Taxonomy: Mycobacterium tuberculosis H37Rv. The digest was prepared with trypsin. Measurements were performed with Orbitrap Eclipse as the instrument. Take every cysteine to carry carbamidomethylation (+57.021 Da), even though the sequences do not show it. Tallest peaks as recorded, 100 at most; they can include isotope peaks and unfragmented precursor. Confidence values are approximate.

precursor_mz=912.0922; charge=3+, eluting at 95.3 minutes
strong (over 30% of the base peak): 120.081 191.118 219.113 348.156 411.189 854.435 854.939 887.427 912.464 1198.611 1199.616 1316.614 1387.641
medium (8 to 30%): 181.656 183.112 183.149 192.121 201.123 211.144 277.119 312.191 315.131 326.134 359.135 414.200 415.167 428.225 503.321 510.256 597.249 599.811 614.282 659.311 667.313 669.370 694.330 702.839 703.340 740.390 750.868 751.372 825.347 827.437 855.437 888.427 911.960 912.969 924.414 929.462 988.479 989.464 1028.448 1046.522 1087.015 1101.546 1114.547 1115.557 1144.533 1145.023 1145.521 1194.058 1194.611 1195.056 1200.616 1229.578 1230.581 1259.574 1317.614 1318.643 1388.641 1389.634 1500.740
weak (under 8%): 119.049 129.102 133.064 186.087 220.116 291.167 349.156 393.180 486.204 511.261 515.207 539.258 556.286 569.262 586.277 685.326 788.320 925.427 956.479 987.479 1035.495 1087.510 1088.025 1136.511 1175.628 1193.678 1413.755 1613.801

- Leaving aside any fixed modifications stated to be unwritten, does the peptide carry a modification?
  No modification to report.

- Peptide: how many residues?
  26 residues in total.

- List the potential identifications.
  * AFEVDSNDGWLLASDGTESALQHGSK (prob. 99%)

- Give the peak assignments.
  291.17 is y3 +GSK, 428.23 is y4 +H, 556.29 is y5 +Q, 669.37 is y6 +L, 827.44 is y8 +SA, 956.48 is y9 +E, 1114.55 is y11 +GT, 1229.58 is y12 +D, 1316.61 is y13 +S, 1387.64 is y14 +A, 694.33 is y14 2+, 1500.74 is y15 +L, 750.87 is y15 2+, 1613.80 is y16 +L, 1087.02 is y21 2+, 1144.53 is y22 2+ +D, 1194.06 is y23 2+ +V, 219.11 is b2 +AF, 348.16 is b3 +E, 129.10 is y1-H2O, 539.26 is y5-NH3, 685.33 is y14-H2O 2+, 191.12 is a2, 359.14 is int. DGW, 120.08 is imm(F), 192.12 is a2 isotope, 220.12 is b2 isotope, 349.16 is b3 isotope, 751.37 is y15 2+ isotope, 1087.51 is y21 2+ isotope, 1115.56 is y11 isotope, 1230.58 is y12 isotope, 1317.61 is y13 isotope, 1388.64 is y14 isotope, 1389.63 is y14 2nd isotope

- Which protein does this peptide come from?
  Coenzyme A biosynthesis bifunctional protein CoaBC (coaBC, P9WNZ1), residues 373 to 398.

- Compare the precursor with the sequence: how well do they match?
  From the calculated m/z, 912.0912, an error of +1.1 ppm follows.

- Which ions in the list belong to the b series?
  b2 and b3.